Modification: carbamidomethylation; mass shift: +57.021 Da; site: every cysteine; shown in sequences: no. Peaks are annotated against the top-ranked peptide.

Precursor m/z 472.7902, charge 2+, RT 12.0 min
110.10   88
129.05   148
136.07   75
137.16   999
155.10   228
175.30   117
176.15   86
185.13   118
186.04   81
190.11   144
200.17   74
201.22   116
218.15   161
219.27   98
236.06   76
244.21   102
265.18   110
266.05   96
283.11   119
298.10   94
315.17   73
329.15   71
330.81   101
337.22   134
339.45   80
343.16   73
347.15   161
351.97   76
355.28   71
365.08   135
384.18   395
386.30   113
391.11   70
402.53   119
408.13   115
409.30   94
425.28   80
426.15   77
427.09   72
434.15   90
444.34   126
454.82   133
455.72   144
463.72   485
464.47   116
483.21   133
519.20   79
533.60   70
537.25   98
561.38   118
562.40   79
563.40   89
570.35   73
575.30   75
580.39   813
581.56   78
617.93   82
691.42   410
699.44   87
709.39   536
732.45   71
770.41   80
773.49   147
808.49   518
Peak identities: y(1) +K[+8.0142] at 155.10 | y(2) +Q at 283.11 | y(3) +T at 384.18 | y(4) +V at 483.21 | y(5) +P at 580.39 | y(6) +E at 709.39 | y(6)^2 at 355.28 | y(7) +V at 808.49 | b(2) +K[+8.0142]V at 236.06 | b(3) +E at 365.08 | b(5) +PV at 561.38 | y(1)-H2O at 137.16 | y(2)-H2O at 265.18 | b(2)-H2O at 218.15 | b(3)-H2O at 347.15 | b(4)-H2O at 444.34 | b(7)-NH3 at 773.49 | a(3) at 337.22 | p-H2O^2 at 463.72 | y(5) 13C at 581.56
Rank 1: K[+8.0142]VEPVTQK[+8.0142]
Confidence in the match: very strong
PTMs: a heavy SILAC label on K1 and a heavy SILAC label on K8 | Elemental formula: C29[13C]12H73N7[15N]4O13 | Monoisotopic mass: 943.5673 Da | Order not fixed by the main ion series: none

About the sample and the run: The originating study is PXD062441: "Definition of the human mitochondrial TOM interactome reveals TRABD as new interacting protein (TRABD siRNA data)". Origin (species): Homo sapiens. Sample details: strain: HEK293 Flp-In T-REx; material: whole cell lysate; medium: SILAC DMEM high glucose with 10% dialyzed FBS; time: 72 h after siRNA transfection; silac mix: TRABD siRNA versus non-targeting siRNA. The protease used was trypsin. Instrument: Orbitrap Ascend, HCD. Fragment tolerance: 0.5 m/z.